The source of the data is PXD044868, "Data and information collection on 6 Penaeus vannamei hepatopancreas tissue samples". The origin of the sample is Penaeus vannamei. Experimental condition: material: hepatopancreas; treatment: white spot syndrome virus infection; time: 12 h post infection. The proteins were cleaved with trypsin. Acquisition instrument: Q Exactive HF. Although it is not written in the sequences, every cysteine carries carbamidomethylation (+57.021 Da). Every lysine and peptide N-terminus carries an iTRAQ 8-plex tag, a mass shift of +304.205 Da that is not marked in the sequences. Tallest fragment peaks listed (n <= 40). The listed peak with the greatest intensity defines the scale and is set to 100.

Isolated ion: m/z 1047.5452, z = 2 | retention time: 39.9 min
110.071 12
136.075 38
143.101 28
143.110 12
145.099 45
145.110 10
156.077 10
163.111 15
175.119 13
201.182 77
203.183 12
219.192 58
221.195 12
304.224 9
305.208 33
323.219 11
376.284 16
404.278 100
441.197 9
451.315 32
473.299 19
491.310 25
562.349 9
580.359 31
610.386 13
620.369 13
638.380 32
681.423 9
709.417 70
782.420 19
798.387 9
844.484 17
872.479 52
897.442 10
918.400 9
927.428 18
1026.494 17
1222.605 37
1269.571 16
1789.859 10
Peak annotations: [(451.315, "y(1) +K"), (580.359, "y(2) +E"), (782.420, "y(4) +SD"), (897.442, "y(5) +D"), (1026.494, "y(6) +E"), (1222.605, "y(8) +PV"), (404.278, "b(1) +V"), (491.310, "b(2) +S"), (638.380, "b(3) +F"), (709.417, "b(4) +A"), (872.479, "b(5) +Y"), (562.349, "y(2)-H2O"), (473.299, "b(2)-H2O"), (620.369, "b(3)-H2O"), (376.284, "a(1)"), (610.386, "a(3)"), (681.423, "a(4)"), (844.484, "a(5)"), (441.197, "int(PVED)"), (136.075, "Imm-Y")]
Best candidate: VSFAYPVEDSDEK
How sure: almost certain, 99%
Runners-up: none
PTMs: only the fixed ones; Molecular formula: C80[13C]14H144N20[15N]2O31; Intensity explained: 58%; Bonds covered: 10 of 12; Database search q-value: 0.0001; From protein: Valine--tRNA ligase (C7M84_003401, A0A423TN50); Neutral mass: 2093.076 Da; Order not fixed by the main ion series: P6-V7, S10-D11